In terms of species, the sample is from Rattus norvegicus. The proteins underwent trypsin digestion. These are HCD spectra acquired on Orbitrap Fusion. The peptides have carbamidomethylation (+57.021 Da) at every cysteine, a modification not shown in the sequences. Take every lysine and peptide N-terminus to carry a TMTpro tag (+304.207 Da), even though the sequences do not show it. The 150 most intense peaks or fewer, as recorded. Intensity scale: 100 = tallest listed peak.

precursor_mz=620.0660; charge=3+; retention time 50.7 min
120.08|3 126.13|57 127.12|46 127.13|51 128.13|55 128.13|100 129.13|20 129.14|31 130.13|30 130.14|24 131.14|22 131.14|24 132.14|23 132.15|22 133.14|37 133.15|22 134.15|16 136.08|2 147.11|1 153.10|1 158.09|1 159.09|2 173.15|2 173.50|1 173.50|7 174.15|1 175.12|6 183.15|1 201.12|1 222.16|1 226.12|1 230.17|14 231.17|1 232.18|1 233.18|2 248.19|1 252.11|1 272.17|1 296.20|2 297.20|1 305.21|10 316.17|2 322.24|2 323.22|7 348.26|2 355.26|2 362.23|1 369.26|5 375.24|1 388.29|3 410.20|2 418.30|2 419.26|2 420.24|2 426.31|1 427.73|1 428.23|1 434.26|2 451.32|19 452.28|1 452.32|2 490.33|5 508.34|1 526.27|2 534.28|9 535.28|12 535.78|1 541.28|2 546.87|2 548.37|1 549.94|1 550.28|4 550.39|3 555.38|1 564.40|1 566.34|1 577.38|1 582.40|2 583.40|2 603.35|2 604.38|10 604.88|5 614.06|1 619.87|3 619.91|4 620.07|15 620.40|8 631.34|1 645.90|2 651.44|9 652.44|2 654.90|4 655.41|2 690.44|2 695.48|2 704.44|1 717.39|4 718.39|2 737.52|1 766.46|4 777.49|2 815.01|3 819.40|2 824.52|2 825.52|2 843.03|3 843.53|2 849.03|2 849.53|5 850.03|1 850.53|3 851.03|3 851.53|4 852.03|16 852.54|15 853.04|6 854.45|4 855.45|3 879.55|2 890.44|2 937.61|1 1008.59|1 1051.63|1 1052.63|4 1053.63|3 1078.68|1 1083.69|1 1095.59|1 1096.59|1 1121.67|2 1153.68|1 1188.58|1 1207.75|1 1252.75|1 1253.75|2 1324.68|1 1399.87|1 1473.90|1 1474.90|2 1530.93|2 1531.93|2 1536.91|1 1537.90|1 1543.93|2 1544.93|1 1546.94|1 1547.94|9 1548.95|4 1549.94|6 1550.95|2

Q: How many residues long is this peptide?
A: Number of residues: 8.

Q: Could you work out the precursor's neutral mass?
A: 1857.176 Da, where the mass equals 3 times (m/z − 1.00728).

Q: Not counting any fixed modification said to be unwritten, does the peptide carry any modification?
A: No, none to report.

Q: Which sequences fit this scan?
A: {"KLELDTVK": "99%"}

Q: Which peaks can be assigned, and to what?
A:
126.13	tag reporter
127.12	tag reporter
127.13	tag reporter
128.13	tag reporter
128.13	tag reporter
129.13	tag reporter
129.14	tag reporter
130.13	tag reporter
130.14	tag reporter
131.14	tag reporter
131.14	tag reporter
132.14	tag reporter
132.15	tag reporter
133.14	tag reporter
133.15	tag reporter
134.15	tag reporter
305.21	cleaved tag
369.26	b1 2+
451.32	y1
452.32	y1 iso1
490.33	b3 2+
546.87	b4 2+
550.39	y2
604.38	b5 2+
604.88	b5 2+ iso1
614.06	parent-H2O 3+
620.07	parent 3+
620.40	parent 3+ iso1
645.90	b6-H2O 2+
651.44	y3
652.44	y3 iso1
654.90	b6 2+
655.41	b6 2+ iso1
704.44	b7 2+
737.52	b1
766.46	y4
879.55	y5
1008.59	y6
1121.67	y7
1207.75	b5